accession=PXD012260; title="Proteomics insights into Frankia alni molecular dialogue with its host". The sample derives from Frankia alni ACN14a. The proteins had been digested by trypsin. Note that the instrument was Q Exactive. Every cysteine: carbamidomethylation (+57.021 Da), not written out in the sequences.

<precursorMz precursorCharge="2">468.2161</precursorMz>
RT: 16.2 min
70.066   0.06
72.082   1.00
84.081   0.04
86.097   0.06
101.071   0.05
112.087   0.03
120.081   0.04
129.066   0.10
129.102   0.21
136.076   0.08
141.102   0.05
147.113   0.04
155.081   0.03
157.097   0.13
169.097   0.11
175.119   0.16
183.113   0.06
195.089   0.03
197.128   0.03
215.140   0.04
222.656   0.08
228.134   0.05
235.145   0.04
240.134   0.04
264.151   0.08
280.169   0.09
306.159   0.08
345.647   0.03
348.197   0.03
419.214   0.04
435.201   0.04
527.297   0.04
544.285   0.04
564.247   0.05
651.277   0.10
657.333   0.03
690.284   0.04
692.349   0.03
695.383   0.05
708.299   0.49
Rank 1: AGVGSEEMR
Estimated confidence: confident, 99%
Modified residues: none; Matched intensity: 67%; Precursor neutral mass: 934.418 Da
Ion assignments:
72.08 → V immonium
101.07 → a2
112.09 → R-NH3 immonium
129.07 → b2
129.10 → int GV-CO
157.10 → int GV
175.12 → y1
228.13 → b3
306.16 → y2
345.65 → y6-H2O²⁺
435.20 → y3
564.25 → y4
651.28 → y5
690.28 → y6-H2O
708.30 → y6